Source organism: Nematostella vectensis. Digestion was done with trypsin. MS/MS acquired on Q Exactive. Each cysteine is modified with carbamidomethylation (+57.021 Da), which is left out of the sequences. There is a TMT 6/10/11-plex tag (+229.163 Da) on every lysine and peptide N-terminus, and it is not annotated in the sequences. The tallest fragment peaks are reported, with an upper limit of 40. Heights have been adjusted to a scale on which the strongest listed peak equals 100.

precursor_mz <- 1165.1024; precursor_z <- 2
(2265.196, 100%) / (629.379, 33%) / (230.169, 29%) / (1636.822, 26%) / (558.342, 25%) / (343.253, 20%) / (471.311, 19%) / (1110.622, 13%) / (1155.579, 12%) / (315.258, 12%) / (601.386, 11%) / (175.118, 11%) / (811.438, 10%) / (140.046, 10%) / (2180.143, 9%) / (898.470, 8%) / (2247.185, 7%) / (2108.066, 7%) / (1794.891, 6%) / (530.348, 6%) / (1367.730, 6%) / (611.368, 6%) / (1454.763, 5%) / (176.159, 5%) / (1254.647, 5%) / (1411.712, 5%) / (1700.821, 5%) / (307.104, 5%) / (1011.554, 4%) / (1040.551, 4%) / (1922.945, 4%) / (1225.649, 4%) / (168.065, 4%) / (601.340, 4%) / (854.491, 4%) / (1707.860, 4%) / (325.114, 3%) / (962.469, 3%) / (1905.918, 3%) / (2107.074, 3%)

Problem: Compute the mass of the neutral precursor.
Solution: From (m/z − 1.00728) × 2 we get 2328.190 Da.

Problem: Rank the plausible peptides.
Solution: IQSAPQGEDVLSPSM[Oxidation]QLQR, 99%

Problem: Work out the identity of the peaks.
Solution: 175.12 is y1 | 230.17 is tag ion | 315.26 is a1 | 343.25 is b1 | 471.31 is b2 | 530.35 is a3 | 558.34 is b3 | 601.39 is a4 | 611.37 is b4-H2O | 629.38 is b4 | 811.44 is y7-CH4SO | 854.49 is b6 | 898.47 is y8-CH4SO | 962.47 is y8 | 1011.55 is y9-CH4SO | 1040.55 is b8 | 1110.62 is y10-CH4SO | 1155.58 is b9 | 1225.65 is y11-CH4SO | 1254.65 is b10 | 1367.73 is b11 | 1411.71 is y13-CH4SO | 1454.76 is b12 | 1636.82 is y15-CH4SO | 1700.82 is y15 | 1707.86 is y16-CH4SO | 1794.89 is y17-CH4SO | 1922.95 is y18-CH4SO

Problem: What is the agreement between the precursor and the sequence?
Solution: From the calculated m/z, 1165.1046, an error of -1.9 ppm follows.

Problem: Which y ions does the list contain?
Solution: y1, y8 and y15.

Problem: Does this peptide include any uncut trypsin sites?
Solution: Zero missed sites.